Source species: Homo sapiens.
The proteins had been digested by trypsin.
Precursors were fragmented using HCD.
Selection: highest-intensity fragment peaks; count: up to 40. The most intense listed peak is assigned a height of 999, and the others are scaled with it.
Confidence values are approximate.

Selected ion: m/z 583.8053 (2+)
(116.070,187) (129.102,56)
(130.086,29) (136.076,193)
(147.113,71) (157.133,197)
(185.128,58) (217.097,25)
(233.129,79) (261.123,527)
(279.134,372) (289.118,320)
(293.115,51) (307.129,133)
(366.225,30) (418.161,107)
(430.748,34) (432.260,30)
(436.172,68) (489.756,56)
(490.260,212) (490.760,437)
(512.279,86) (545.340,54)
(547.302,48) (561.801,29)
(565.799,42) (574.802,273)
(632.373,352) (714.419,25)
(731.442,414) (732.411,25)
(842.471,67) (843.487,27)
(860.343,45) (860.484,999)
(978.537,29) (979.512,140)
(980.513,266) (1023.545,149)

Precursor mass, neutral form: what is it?
A neutral mass of 1165.596 Da follows from (m/z − 1.00728) × 2.

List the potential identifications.
[Acetyl]-TYEVSLREK
Estimated probability: 99%

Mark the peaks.
mz,ion
116.070,a1
129.102,y1-H2O
130.086,y1-NH3
136.076,Imm-Y
147.113,y1
279.134,a2
289.118,b2-H2O
293.115,YE internal
307.129,b2
366.225,y6²⁺
418.161,b3-H2O
430.748,y7²⁺
432.260,y3
436.172,b3
512.279,y8²⁺
545.340,y4
574.802,precursor-H2O²⁺
632.373,y5
714.419,y6-NH3
731.442,y6
842.471,y7-H2O
860.484,y7
1023.545,y8

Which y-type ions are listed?
y1, y3, y4, y5, y6, y7 and y8.

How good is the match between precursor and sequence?
Calculated m/z 583.8062 implies an error of -1.6 ppm.

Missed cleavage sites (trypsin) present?
Missed cleavages: 1; C-terminal to R7.

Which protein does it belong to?
DNA damage-binding protein 1 (DDB1, Q16531), residues 192 to 200.